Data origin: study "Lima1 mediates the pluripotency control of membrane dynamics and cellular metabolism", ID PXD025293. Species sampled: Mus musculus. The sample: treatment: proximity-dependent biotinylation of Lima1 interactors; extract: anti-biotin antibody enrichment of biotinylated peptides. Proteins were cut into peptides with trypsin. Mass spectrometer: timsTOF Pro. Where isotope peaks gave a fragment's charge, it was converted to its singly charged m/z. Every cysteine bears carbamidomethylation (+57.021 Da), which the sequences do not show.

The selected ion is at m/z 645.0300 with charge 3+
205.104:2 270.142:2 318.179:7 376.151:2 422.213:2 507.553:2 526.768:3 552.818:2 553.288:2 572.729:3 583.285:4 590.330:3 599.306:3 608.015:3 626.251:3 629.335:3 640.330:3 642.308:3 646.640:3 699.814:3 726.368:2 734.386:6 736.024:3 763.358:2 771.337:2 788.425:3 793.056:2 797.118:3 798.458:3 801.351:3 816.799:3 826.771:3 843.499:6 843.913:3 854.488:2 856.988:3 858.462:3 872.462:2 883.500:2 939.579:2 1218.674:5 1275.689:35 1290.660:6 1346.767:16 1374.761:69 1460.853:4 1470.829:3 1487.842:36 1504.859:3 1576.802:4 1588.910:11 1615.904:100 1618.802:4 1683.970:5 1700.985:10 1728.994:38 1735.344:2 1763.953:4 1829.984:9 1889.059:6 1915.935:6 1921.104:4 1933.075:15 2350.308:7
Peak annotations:
* 318.179 = y2
* 854.488 = b7
* 552.818 = b9++
* 1218.674 = b10
* 1275.689 = b11
* 1374.761 = b12
* 1487.842 = b13
* 1615.904 = b14
* 1728.994 = b15
* 1470.829 = b13-NH3
* 1346.767 = a12
* 1700.985 = a15
* 1933.075 = parent
* 422.213 = int. LHNG
Shortlist: {"RPWILTSLHNGVIQLW": "90%"}
PTMs: none | Theoretical neutral mass: 1932.0734 Da | Precursor mass error: -2.7 ppm | Precursor neutral mass: 1932.068 Da | Cleavage: one end was not made by the enzyme | Stretches of unproven order: R1-S7, L8-H9